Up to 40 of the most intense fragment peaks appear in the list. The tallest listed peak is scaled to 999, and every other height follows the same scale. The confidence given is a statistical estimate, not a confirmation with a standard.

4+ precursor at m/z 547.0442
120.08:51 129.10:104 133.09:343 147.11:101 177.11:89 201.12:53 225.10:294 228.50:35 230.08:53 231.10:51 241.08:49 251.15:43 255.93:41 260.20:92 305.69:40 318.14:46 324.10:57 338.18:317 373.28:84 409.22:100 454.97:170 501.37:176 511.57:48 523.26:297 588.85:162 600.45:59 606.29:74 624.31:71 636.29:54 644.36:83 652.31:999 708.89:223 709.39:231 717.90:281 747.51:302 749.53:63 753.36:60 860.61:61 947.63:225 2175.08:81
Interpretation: SHIANEVEENDSIFVKLLK
How sure: 0.99
Elemental formula: C97H157N25O32
Error: +2.3 ppm
Source protein: Fanconi anemia group D2 protein (FANCD2, Q9BXW9)
Species: Homo sapiens
Stretches of unproven order: S1-H2, N10-D11
Peak assignments:
120.08 51 F immonium
129.10 104 y1-H2O
133.09 343 unknown
147.11 101 y1
177.11 89 unknown
201.12 53 int. SI
225.10 294 b2
228.50 35 unknown
230.08 53 int. ND
231.10 51 unknown
241.08 49 unknown
251.15 43 int. HI
255.93 41 unknown
260.20 92 y2
305.69 40 unknown
318.14 46 b6-NH3^2
324.10 57 unknown
338.18 317 b3
373.28 84 y3
409.22 100 b4
454.97 170 unknown
501.37 176 y4
511.57 48 unknown
523.26 297 b5
588.85 162 y10^2
600.45 59 y5
606.29 74 unknown
624.31 71 a6
636.29 54 unknown
644.36 83 y11-H2O^2
652.31 999 b6
708.89 223 y12-H2O^2
709.39 231 y12-NH3^2
717.90 281 y12^2
747.51 302 y6
749.53 63 unknown
753.36 60 unknown
860.61 61 y7
947.63 225 y8
2175.08 81 unknown

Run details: Sample organism: Homo sapiens. Digested with trypsin. Method used for fragmentation: HCD.